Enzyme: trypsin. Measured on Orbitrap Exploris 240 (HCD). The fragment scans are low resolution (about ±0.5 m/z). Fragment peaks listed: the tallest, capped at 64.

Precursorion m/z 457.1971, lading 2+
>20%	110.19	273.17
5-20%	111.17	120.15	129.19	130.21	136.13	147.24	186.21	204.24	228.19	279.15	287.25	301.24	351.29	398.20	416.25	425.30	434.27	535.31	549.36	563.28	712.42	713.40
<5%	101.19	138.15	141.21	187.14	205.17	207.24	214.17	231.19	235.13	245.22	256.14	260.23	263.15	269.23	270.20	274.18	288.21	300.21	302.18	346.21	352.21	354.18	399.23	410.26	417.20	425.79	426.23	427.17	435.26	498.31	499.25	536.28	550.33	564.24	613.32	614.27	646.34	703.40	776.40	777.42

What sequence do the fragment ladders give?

Charge 2+ and m/z 457.1971 put the neutral mass of the precursor at 912.380 Da.

The y-ion series, read from the C-terminus, with a start of 19.018 (water plus a proton):
y1 147.24: +128.22 = K/Q
y2 204.24: +57.00 = G
y3 351.29: +147.05 = tentatively F, or M(+15.99)
y4 498.31: +147.02 = F
y5 613.32: +115.01 = D
y6 776.40: +163.08 = Y
End of the y ladder to MH+: 136.99 = H

From the N-terminus, the b series, with one proton (1.007) as its origin:
b2 301.24: +300.23 = a gap, perhaps H + Y, or N + W
b3 416.25: +115.01 = D
b4 563.28: +147.03 = F
Step from the final b ion to the whole peptide (MH+ - H2O): 332.10 = a gap, left open

Partial sequence: HYDF(147.05 Da)G(K/Q).

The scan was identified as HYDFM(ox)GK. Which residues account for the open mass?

M(ox) weighs 147.035, for the gap of 147.05.
Whole peptide: calculated 912.380 Da, measured 912.380.

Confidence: 0.99
Explained peaks:
120.15 imm. F
129.19 y1-H2O
136.13 imm. Y
147.24 y1
186.21 y2-H2O
204.24 y2
273.17 a2
301.24 b2
351.29 y3
352.21 y3 M+1
398.20 b3-H2O
416.25 b3
417.20 b3 M+1
498.31 y4
535.31 a4
563.28 b4
564.24 b4 M+1
613.32 y5
614.27 y5 M+1
776.40 y6
777.42 y6 M+1